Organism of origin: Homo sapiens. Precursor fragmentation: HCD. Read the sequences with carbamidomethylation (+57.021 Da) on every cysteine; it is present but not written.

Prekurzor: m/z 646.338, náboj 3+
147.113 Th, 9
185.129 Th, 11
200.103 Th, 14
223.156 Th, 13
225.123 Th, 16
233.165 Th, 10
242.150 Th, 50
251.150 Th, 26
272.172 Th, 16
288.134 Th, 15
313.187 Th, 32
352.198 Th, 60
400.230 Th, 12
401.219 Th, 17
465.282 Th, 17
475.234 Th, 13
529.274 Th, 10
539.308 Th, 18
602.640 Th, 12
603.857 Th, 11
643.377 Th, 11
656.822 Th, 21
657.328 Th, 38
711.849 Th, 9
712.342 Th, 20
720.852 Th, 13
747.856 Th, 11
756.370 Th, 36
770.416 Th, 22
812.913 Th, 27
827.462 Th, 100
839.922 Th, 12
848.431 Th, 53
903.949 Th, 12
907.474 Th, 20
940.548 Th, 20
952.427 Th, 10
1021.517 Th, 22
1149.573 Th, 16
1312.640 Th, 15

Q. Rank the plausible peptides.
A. LQALAQYQNHLQEQPR [confident, 99%]

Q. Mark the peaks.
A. AL internal at 185.129; QA internal at 200.103; HL-CO internal at 223.156; b2-NH3 at 225.123; b2 at 242.150; HL internal at 251.150; y2 at 272.172; b3 at 313.187; y3 at 400.230; y4 at 529.274; y10++ at 656.822; y5 at 657.328; y11-H2O++ at 711.849; y11-NH3++ at 712.342; y11++ at 720.852; y12-NH3++ at 747.856; y12++ at 756.370; y6 at 770.416; y13++ at 812.913; y14-NH3++ at 839.922; y14++ at 848.431; y15-NH3++ at 903.949; y7 at 907.474; y8 at 1021.517; y9 at 1149.573; y10 at 1312.640